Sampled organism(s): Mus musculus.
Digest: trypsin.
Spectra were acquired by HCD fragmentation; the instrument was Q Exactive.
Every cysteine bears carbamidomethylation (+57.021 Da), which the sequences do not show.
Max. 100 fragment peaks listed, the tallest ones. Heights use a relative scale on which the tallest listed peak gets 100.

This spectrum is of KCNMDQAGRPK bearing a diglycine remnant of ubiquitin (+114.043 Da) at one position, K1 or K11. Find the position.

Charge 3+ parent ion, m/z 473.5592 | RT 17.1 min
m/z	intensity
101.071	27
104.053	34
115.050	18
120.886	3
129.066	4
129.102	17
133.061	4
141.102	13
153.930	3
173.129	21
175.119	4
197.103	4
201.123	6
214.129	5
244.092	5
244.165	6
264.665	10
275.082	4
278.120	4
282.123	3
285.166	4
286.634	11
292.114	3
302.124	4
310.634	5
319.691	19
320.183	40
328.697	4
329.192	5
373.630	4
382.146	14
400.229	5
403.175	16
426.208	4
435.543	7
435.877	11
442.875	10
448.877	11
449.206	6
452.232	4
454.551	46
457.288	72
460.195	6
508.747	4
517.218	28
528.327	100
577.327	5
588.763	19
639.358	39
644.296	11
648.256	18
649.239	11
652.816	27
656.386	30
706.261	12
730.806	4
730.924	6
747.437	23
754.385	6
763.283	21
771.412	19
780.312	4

K1, not K11, is consistent with y4 at 457.288, y5 at 528.327 and y6 at 656.386. K(+114.04)CNMDQAGRPK, modified at K1.

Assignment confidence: near certain, 99%
Fragment annotation: y5 (528.327), y4 (457.288), y6-NH3++ (320.183), y6-NH3 (639.358), imm. M (104.053), y6 (656.386), b3 (517.218), imm. Q (101.071), b5 (763.283), y10++ (588.763), y7 (771.412), b4 (648.256), y1-H2O (129.102), b2 (403.175), b5++ (382.146), y5++ (264.665), y2 (244.165), y7-NH3 (754.385), internal DQ (244.092), internal GR (214.129), internal AGR (285.166), internal CN (275.082), y9++ (508.747), internal AG (129.066), y6++ (328.697), b5-NH3++ (373.630)